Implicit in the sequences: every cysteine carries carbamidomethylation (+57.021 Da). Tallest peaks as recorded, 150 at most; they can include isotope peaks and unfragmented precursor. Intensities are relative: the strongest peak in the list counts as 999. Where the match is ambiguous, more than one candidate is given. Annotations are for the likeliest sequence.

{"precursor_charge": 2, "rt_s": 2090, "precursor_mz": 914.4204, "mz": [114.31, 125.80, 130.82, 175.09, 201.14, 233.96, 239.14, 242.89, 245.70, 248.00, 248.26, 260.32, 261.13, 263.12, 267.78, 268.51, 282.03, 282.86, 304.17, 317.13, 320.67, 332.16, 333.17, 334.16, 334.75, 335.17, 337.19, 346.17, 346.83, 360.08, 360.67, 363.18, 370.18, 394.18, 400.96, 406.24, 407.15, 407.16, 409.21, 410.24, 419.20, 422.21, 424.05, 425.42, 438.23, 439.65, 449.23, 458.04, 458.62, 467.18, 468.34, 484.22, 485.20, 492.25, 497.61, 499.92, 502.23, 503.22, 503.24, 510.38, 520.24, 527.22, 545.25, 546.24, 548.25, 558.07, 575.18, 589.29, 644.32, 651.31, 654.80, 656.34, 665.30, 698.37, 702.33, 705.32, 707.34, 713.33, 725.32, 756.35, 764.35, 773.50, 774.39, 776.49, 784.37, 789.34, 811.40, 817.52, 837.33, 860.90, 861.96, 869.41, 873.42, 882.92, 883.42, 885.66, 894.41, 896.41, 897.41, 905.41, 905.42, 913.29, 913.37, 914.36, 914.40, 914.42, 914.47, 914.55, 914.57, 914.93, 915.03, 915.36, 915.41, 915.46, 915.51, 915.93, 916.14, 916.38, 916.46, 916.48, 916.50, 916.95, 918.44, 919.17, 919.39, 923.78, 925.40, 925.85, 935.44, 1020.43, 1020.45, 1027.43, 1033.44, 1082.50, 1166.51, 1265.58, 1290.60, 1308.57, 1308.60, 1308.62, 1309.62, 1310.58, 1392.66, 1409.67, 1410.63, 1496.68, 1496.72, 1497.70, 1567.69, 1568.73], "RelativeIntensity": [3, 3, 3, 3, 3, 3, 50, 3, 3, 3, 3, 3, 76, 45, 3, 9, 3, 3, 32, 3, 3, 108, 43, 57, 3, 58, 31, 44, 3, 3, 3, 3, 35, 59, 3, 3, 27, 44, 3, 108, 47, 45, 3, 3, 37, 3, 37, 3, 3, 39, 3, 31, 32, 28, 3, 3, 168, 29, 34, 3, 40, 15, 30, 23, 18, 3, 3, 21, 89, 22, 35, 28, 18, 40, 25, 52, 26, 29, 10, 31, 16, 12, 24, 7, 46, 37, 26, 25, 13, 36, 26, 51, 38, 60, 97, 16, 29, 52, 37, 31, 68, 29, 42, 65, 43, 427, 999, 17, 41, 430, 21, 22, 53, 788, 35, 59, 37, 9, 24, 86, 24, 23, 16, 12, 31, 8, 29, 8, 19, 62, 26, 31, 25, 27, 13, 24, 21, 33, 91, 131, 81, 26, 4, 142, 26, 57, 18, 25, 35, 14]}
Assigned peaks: 261.13 (b2), 304.17 (a3), 332.16 (b3), 419.20 (b4), 492.25 (a5), 502.23 (b5-H2O), 520.24 (b5), 545.25 (y4), 644.32 (y5), 654.80 (y10++), 705.32 (y11++), 784.37 (y13++), 905.42 (precursor-H2O++), 914.42 (precursor++), 935.44 (y7), 1082.50 (y8), 1166.51 (b10-H2O), 1265.58 (b11-H2O), 1290.60 (y10-H2O), 1308.60 (y10), 1409.67 (y11), 1496.68 (y12), 1567.69 (y13)
Likeliest peptide: M[Oxidation]LASTPEFYQVCHTK [near certain]
PTMs: oxidation on M1
Chemical formula: C80H122N20O25S2
Protein's organism: Homo sapiens
Residues the ladder does not order: M1-L2, P6-E7, Y9-Q10, C12-K15

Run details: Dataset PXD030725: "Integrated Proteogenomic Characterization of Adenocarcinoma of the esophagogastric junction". Source species: Homo sapiens. Experimental condition: material: esophagogastric junction tissue. The digestion used trypsin. Spectra were acquired on autoflex.